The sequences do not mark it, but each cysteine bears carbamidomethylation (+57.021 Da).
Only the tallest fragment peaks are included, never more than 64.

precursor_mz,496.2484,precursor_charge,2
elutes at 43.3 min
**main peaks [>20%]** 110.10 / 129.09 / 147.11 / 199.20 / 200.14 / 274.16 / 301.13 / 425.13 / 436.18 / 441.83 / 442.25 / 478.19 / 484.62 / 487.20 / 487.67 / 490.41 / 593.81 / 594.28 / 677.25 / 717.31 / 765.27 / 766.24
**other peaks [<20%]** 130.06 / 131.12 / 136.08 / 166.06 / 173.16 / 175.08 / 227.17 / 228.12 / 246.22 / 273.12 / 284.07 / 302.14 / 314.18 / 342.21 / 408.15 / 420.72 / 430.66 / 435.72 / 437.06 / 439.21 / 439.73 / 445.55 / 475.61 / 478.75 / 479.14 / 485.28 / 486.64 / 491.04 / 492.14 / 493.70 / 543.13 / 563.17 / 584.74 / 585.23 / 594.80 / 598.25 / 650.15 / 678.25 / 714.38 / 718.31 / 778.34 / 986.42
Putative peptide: LISNCEQK
How sure: 0.95
PTMs: only the fixed ones; Explained intensity: 23%; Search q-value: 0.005; Source protein: tRNA (guanine(10)-N(2))-methyltransferase TRMT11 (Trmt11, Q9CWH5); Residues: 391-398; Protein's organism: Mus musculus; Precursor neutral mass: 990.482 Da; Order taken from the database: N4-E6
Explained peaks:
129.09 y1-H2O
147.11 y1
199.20 a2
227.17 b2
314.18 b3
439.73 y7^2+
487.20 p-H2O^2+
717.31 b6
718.31 b6 M+1
765.27 y6
766.24 y6 M+1

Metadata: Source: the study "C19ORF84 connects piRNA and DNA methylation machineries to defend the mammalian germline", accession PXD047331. The sample material stems from Mus musculus. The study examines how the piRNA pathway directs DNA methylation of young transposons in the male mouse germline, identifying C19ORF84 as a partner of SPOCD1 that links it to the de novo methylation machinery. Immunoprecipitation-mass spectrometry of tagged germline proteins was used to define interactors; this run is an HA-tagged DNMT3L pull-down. The protease here was trypsin. Fragmentation was carried out by HCD, with Orbitrap Fusion Lumos as the instrument. Fragment masses are of low resolution, good to about 0.5 m/z.